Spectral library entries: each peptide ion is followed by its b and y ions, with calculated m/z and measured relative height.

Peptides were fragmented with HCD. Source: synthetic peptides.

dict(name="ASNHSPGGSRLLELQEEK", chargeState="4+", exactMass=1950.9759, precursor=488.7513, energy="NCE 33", data={147.113: (30, "y1"), 159.076: (12, "b2"), 205.593: (1, "b4(2+)"), 249.109: (5, "b5(2+)"), 276.155: (33, "y2"), 323.674: (1, "y5(2+)"), 355.513: (1, "b11(3+)"), 388.195: (4, "y6(2+)"), 398.173: (5, "b9(2+)"), 405.198: (13, "y3"), 410.178: (9, "b4"), 436.221: (1, "b13(3+)"), 476.223: (6, "b10(2+)"), 485.932: (15, "y13(3+)"), 497.210: (27, "b5"), 532.765: (11, "b11(2+)"), 533.257: (19, "y4"), 560.629: (19, "y15(3+)"), 579.330: (1, "y9(2+)"), 589.307: (13, "b12(2+)"), 598.643: (10, "y16(3+)"), 602.631: (2, "b17(3+)"), 622.846: (4, "y10(2+)"), 627.654: (30, "y17(3+)"), 646.341: (17, "y5"), 651.357: (16, "y11(2+)"), 653.829: (35, "b13(2+)"), 679.867: (53, "y12(2+)"), 710.371: (8, "b14(2+)"), 728.394: (100, "y13(2+)"), 771.910: (55, "y14(2+)"), 774.400: (2, "b15(2+)"), 775.383: (8, "y6"), 840.439: (6, "y15(2+)"), 888.467: (2, "y7"), 1001.551: (2, "y8")})

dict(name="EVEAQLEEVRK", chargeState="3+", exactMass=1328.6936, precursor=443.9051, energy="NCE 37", data={147.113: (8, "y1"), 152.111: (1, "y2(2+)"), 201.645: (2, "y3(2+)"), 229.118: (13, "b2"), 266.166: (2, "y4(2+)"), 303.214: (25, "y2"), 330.687: (6, "y5(2+)"), 358.161: (4, "b3"), 387.229: (13, "y6(2+)"), 402.282: (65, "y3"), 429.198: (1, "b4"), 451.259: (4, "y7(2+)"), 486.777: (8, "y8(2+)"), 531.325: (70, "y4"), 551.299: (3, "y9(2+)"), 557.257: (1, "b5"), 660.367: (100, "y5"), 670.341: (3, "b6"), 773.452: (77, "y6"), 901.510: (10, "y7"), 972.547: (4, "y8"), 1101.590: (1, "y9")})

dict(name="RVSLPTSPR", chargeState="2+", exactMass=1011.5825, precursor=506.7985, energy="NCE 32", data={175.119: (59, "y1"), 256.177: (5, "b2"), 272.172: (29, "y2"), 277.176: (2, "b5(2+)"), 343.209: (7, "b3"), 359.204: (9, "y3"), 456.293: (46, "b4"), 460.251: (3, "y4"), 553.346: (3, "b5"), 557.304: (68, "y5"), 654.393: (34, "b6"), 670.388: (20, "y6"), 741.425: (100, "b7"), 757.420: (77, "y7"), 838.478: (8, "b8"), 856.489: (90, "y8")})

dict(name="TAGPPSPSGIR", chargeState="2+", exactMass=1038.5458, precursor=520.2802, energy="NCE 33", data={173.092: (18, "b2"), 175.119: (10, "y1"), 230.114: (9, "b3"), 265.158: (2, "y5(2+)"), 308.674: (1, "y6(2+)"), 327.166: (3, "b4"), 345.224: (1, "y3"), 357.201: (12, "y7(2+)"), 405.727: (100, "y8(2+)"), 424.219: (1, "b5"), 434.238: (13, "y9(2+)"), 529.309: (19, "y5"), 616.341: (13, "y6"), 713.394: (84, "y7"), 810.447: (12, "y8"), 867.468: (24, "y9")})

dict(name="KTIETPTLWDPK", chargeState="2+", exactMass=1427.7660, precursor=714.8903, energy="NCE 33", data={147.113: (9, "y1"), 230.150: (6, "b2"), 244.166: (100, "y2"), 343.234: (3, "b3"), 359.193: (6, "y3"), 428.732: (1, "y7(2+)"), 472.277: (4, "b4"), 479.256: (1, "y8(2+)"), 545.272: (6, "y4"), 573.324: (9, "b5"), 600.319: (1, "y10(2+)"), 658.356: (3, "y5"), 759.404: (2, "y6"), 771.425: (3, "b7"), 856.456: (20, "y7"), 884.509: (6, "b8"), 957.504: (12, "y8"), 1070.588: (2, "b9"), 1086.547: (9, "y9"), 1185.615: (22, "b10"), 1199.631: (11, "y10"), 1282.668: (2, "b11"), 1300.678: (8, "y11")})

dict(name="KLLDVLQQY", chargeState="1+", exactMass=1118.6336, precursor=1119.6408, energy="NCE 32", data={182.081: (11, "y1"), 242.186: (10, "b2"), 310.140: (14, "y2"), 355.270: (39, "b3"), 438.198: (7, "y3"), 470.297: (76, "b4"), 569.366: (100, "b5"), 650.351: (3, "y5"), 682.450: (84, "b6"), 810.508: (57, "b7"), 878.462: (1, "y7"), 938.567: (35, "b8")})

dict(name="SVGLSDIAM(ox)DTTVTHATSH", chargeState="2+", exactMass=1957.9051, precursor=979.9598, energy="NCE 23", data={156.077: (100, "y1"), 243.109: (4, "y2"), 244.129: (6, "b3"), 344.156: (4, "y3"), 357.213: (4, "b4"), 415.194: (7, "y4"), 552.253: (4, "y5"), 559.272: (10, "b6"), 653.300: (16, "y6"), 672.356: (5, "b7"), 743.393: (4, "b8"), 752.369: (7, "y7"), 758.341: (6, "y14(2+)"), 801.857: (12, "y15(2+)"), 853.416: (5, "y8"), 886.910: (18, "y17(2+)"), 954.464: (9, "y9"), 1069.491: (6, "y10"), 1216.526: (8, "y11"), 1287.563: (17, "y12"), 1602.706: (4, "y15")})

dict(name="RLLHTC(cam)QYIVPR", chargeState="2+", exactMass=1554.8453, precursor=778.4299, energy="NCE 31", data={175.119: (42, "y1"), 270.192: (6, "b2"), 272.172: (82, "y2"), 371.240: (12, "y3"), 383.277: (9, "b3"), 455.240: (48, "b7(2+)"), 484.324: (9, "y4"), 520.335: (16, "b4"), 536.771: (100, "b8(2+)"), 587.295: (18, "y9(2+)"), 593.313: (51, "b9(2+)"), 642.848: (16, "b10(2+)"), 643.837: (6, "y10(2+)"), 647.388: (6, "y5"), 691.374: (6, "b11(2+)"), 700.379: (9, "y11(2+)"), 781.414: (8, "b6"), 909.472: (10, "b7"), 935.477: (20, "y7"), 1036.524: (31, "y8"), 1072.536: (7, "b8"), 1173.583: (29, "y9"), 1185.620: (23, "b9"), 1284.688: (65, "b10"), 1286.667: (37, "y10"), 1399.751: (34, "y11")})